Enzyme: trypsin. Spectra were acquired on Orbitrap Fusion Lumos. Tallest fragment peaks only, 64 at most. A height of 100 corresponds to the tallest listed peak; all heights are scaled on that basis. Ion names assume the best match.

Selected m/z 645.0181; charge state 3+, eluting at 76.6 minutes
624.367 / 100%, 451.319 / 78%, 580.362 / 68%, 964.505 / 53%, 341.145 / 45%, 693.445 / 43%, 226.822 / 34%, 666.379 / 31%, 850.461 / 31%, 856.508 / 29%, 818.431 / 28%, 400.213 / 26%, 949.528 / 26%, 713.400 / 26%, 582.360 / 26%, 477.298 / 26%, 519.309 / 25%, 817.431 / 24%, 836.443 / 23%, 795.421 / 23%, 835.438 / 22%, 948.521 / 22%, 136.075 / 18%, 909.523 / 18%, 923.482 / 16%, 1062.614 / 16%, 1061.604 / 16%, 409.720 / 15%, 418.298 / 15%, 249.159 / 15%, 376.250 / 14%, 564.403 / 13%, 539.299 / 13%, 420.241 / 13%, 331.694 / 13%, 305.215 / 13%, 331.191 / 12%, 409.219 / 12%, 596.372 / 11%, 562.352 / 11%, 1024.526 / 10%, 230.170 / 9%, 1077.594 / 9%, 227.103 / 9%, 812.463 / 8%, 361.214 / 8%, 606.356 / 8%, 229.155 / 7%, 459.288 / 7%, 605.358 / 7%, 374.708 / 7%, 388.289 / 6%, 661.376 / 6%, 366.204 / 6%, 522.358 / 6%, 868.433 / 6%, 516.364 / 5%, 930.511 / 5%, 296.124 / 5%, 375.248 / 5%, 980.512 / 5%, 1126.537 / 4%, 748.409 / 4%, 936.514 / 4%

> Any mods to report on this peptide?
Yes. Modification entry: a TMTpro tag on the N-terminus and a TMTpro tag on K11.

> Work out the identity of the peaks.
451.32 y1 +K[+304.2071] | 582.36 y2 +M | 713.40 y3 +M | 812.46 y4 +V | 909.52 y5 +P | 420.24 b1 +[+304.2071]-D | 519.31 b2 +V | 666.38 b3 +F | 795.42 b4 +E | 923.48 b5 +Q | 1024.53 b6 +T | 748.41 y10-H2O²⁺ | 305.22 cleaved tag

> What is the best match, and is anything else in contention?
[+304.2071]-DVFEQTPVMMK[+304.2071] - 0.99
Likely co-fragmented peptide: [+304.2071]-ATQGSSLLIP (2+), giving 229.16 y2 | 477.30 b2 | 605.36 b3 | 836.44 b6 | 949.53 b7 | 1062.61 b8